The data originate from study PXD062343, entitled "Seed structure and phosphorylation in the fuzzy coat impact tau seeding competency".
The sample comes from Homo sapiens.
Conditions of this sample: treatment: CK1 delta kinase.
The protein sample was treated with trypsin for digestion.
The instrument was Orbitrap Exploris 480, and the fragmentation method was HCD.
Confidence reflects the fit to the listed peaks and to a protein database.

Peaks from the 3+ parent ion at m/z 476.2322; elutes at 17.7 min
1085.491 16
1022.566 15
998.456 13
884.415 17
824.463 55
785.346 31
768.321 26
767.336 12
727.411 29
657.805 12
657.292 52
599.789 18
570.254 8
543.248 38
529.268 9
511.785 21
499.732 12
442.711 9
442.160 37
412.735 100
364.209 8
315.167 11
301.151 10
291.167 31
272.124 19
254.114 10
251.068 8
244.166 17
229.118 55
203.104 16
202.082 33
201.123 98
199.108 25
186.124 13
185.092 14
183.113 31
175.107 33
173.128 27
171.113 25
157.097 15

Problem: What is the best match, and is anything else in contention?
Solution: LDLSNVQSKC[Trioxidation]GSK
ID confidence: good, 90%
Alternatives: none in contention

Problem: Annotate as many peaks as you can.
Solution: a2 201.12 | SN internal 202.08 | b2 229.12 | y3 291.17 | SNV internal 301.15 | LSN internal 315.17 | y4 442.16 | y8^2 442.71 | y9^2 499.73 | y10^2 543.25 | y5 570.25 | y11^2 599.79 | y6 657.29 | y7-H2O 767.34 | y7-NH3 768.32 | y7 785.35 | y8 884.42 | y9 998.46 | y10 1085.49

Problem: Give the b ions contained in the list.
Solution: b2.